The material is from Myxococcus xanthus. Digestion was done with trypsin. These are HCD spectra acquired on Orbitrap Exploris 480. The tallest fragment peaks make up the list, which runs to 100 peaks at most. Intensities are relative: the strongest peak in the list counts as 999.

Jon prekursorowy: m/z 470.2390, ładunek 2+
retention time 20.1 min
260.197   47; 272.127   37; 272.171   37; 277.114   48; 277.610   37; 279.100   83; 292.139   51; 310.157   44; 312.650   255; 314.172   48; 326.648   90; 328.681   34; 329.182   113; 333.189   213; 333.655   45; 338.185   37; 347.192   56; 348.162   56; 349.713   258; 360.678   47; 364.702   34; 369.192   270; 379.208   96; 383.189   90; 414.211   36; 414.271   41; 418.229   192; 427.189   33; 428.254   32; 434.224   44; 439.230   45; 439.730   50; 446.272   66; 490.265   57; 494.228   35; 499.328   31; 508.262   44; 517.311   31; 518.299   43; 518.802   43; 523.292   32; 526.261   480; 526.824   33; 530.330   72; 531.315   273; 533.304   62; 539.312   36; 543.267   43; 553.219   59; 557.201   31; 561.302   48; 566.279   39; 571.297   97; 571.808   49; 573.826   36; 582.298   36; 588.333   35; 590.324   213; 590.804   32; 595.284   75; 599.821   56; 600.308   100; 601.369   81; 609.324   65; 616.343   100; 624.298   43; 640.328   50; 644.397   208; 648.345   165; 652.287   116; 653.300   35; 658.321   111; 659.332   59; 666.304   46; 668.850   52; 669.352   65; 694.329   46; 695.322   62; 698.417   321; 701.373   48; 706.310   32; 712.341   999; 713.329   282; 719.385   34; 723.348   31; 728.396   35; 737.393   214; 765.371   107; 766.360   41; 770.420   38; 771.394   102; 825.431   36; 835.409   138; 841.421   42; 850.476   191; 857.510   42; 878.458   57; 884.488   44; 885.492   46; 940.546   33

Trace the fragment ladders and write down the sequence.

Taking the precursor at m/z 470.2390 with its charge of 2+, we get a neutral mass of 938.463 Da.

y series, C-terminal residue first, counted from water plus a proton (19.018):
y2 338.185: +319.167 = a gap, perhaps R + Y
y3 439.230: +101.045 = T
y4 526.261: +87.031 = S
y5 712.341: +186.080 = W
y6 825.431: +113.090 = L/I
Subtracting the last y ion from MH+: 114.04 = N

b ions in order from the N-terminus, measured from a proton (1.007):
b? 414.211: +413.204 = an open gap
b? 765.371: +351.160 = an open gap
Step from the last b ion to MH+ less water: 156.09 = R

The complement of y 338.185 lies 163.08 from b 765.371: Y

Match: NLWSTYR, calculated mass 938.461 Da. The masses do not tell L from I, so that choice is not read from the ladders.

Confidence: almost certain
Interpreted peaks: 338.185 y2, 348.162 y5-NH3++, 414.211 b3, 439.230 y3, 526.261 y4, 694.329 y5-H2O, 695.322 y5-NH3, 712.341 y5, 765.371 b6, 825.431 y6